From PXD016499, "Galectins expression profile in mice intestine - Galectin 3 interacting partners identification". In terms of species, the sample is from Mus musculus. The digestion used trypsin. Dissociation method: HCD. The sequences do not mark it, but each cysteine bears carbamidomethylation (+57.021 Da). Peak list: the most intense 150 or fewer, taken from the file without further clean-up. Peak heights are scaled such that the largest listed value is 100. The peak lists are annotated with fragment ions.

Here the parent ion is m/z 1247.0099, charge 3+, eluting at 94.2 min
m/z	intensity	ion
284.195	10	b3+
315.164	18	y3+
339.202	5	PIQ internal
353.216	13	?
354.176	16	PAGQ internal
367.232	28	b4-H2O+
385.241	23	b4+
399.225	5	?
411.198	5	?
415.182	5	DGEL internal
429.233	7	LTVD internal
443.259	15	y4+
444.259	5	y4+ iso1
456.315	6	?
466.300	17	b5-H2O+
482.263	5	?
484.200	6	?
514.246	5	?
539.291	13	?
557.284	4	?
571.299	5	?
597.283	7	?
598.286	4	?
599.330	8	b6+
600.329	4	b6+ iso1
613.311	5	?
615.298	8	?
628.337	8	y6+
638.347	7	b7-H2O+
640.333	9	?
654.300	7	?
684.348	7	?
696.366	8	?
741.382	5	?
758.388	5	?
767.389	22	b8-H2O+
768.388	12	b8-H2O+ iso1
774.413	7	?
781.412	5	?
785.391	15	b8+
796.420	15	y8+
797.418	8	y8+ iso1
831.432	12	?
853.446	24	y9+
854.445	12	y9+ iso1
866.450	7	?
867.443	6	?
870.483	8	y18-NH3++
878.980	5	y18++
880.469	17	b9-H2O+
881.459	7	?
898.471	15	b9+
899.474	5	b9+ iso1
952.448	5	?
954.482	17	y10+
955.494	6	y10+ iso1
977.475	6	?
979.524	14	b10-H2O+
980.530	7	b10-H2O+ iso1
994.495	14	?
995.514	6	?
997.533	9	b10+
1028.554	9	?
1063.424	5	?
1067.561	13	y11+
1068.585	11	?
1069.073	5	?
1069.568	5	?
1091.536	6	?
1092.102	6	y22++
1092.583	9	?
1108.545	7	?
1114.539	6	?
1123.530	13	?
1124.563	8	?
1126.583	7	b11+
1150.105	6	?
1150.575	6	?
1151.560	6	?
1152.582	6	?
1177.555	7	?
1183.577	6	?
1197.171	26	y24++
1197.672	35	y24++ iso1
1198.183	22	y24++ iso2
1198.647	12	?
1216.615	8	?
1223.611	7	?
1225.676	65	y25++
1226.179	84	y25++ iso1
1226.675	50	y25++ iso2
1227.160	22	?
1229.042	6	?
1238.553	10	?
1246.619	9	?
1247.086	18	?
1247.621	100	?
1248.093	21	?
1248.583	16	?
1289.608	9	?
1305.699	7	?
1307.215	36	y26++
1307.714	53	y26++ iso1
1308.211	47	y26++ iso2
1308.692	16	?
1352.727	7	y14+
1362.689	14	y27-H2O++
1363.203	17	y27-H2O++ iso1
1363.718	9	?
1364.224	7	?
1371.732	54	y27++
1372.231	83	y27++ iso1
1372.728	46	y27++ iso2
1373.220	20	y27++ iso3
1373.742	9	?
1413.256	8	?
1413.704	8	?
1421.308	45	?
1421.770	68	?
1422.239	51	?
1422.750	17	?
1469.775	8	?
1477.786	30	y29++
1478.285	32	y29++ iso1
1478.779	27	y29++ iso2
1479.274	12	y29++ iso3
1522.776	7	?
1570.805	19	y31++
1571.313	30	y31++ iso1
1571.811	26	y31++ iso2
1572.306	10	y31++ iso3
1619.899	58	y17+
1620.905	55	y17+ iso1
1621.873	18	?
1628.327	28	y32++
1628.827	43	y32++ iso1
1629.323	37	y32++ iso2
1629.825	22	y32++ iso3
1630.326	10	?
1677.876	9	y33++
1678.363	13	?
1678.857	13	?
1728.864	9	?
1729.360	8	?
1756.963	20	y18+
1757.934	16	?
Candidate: GLLTVDGELVEYGPIQAQVHPGLATLLTGPAGQKPQA
Confidence in the match: firm
Other possibilities: nothing close
PTMs: none
Matched intensity: 63%
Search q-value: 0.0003
Species: Mus musculus